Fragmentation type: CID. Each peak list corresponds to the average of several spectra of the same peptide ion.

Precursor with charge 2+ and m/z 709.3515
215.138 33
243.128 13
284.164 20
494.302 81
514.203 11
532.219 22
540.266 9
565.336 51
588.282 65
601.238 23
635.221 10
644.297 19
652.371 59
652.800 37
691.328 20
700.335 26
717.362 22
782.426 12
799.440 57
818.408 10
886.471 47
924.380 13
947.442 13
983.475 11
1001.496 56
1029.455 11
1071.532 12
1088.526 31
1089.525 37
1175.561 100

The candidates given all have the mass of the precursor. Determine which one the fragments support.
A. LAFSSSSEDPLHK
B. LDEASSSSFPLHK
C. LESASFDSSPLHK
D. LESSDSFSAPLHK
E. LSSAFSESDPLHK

LESSDSFSAPLHK (D).

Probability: 99%
Assignments: 215.138: a2+; 243.128: b2+; 284.164: y2+; 494.302: y4+; 514.203: b5-H2O+; 532.219: b5+; 565.336: y5+; 588.282: y11++; 601.238: b6-H2O+; 644.297: y12-NH3++; 652.371: y6+; 652.800: y12++; 700.335: parent-H2O++; 782.426: y7-NH3+; 799.440: y7+; 886.471: y8+; 924.380: b9+; 983.475: y9-H2O+; 1001.496: y9+; 1088.526: y10+; 1089.525: y10+ isotope; 1175.561: y11+